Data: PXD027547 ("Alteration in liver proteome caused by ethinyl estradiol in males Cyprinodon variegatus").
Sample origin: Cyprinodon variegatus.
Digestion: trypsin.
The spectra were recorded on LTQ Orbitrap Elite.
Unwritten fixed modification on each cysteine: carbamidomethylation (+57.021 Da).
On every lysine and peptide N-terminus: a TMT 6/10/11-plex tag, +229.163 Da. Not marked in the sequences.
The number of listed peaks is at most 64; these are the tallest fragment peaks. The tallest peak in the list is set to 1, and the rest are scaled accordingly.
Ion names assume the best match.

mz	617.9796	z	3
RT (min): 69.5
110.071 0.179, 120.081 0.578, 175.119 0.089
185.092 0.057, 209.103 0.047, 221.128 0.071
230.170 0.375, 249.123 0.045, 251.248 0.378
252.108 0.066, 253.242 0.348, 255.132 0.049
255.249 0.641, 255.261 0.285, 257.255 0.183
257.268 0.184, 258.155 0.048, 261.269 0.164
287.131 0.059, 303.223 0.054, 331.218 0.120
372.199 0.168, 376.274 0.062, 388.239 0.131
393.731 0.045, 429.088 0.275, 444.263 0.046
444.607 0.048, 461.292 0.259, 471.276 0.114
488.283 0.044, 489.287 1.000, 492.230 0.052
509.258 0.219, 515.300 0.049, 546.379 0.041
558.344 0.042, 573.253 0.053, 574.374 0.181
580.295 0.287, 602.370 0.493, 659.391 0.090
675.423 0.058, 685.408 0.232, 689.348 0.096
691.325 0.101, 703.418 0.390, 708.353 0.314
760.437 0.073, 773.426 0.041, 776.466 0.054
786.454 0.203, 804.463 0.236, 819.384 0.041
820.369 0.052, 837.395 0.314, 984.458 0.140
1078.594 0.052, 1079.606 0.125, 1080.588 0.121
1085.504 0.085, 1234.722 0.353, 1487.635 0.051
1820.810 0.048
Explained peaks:
175.119: y1+ +R
573.253: y4+ +HNM(ox)
287.131: y4++
331.218: b1+ +T
388.239: b2+ +G
489.287: b3+ +T
602.370: b4+ +I
703.418: b5+ +T
804.463: b6+ +T
258.155: y2-CH4SO+
372.199: y3-CH4SO+
509.258: y4-CH4SO+
255.132: y4-CH4SO++
580.295: y5-CH4SO+
708.353: y6-CH4SO+
837.395: y7-CH4SO+
984.458: y8-CH4SO+
1085.504: y9-CH4SO+
471.276: b3-H2O+
685.408: b5-H2O+
786.454: b6-H2O+
303.223: a1+
461.292: a3+
574.374: a4+
675.423: a5+
776.466: a6+
110.071: Imm-H
120.081: Imm-F
230.170: tag ion
Top candidate: TGTITTFEQAHNM(ox)R
ID confidence: 99%
Chemical formula: C75[13C]4H127N22[15N]O26S
Calculated mass: 1850.9148 Da
Precursor mass error: +1.2 ppm
Residues whose order the peaks leave open: F7-A10, H11-M13